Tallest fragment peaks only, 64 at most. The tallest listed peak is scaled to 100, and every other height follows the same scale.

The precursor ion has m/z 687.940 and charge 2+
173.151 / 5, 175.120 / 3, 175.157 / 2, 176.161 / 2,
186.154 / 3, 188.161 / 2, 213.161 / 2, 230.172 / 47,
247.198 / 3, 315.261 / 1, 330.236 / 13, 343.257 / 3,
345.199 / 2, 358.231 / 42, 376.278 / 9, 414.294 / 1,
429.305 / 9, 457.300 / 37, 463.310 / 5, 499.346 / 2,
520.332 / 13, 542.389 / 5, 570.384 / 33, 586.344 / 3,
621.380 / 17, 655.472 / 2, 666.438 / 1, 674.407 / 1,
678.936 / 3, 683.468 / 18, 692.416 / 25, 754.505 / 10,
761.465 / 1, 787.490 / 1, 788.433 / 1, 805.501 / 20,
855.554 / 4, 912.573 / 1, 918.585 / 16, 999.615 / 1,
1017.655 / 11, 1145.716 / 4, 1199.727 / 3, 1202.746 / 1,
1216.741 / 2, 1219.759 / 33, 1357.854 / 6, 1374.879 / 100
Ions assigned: {"internal-VI": 213.161, "whole tag": 230.172, "a1+": 330.236, "b1+": 358.231, "y1+": 376.278, "a2+": 429.305, "b2+": 457.300, "y2+": 463.310, "y3+": 520.332, "a3+": 542.389, "b3+": 570.384, "y4+": 621.380, "a4+": 655.472, "b4-NH3+": 666.438, "y5-H2O+": 674.407, "parent-H2O++": 678.936, "b4+": 683.468, "y5+": 692.416, "b5+": 754.505, "y6-H2O+": 787.490, "y6+": 805.501, "b6+": 855.554, "b7+": 912.573, "y7+": 918.585, "b8+": 999.615, "y8+": 1017.655, "parent+": 1374.879}
Leading candidate: [+229.1629]-QVIIATGSK[+229.1629] - firm, 99%
Mods: a TMT 6/10/11-plex tag on the N-terminus and a TMT 6/10/11-plex tag on K9
Calculated mass: 1373.8648 Da
Share of listed intensity explained: 84%
Cleavages seen: 8 of 8
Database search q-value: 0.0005
Organism: Cupriavidus necator
Order taken from the database: none

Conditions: Sample: Cupriavidus necator H16. Experimental condition: strain: H16; material: cells. Enzyme used for proteolysis: trypsin. The spectra were recorded on Q Exactive. These are deconvoluted peaks, so an ion of higher charge, the precursor included, can appear at its 1+ m/z.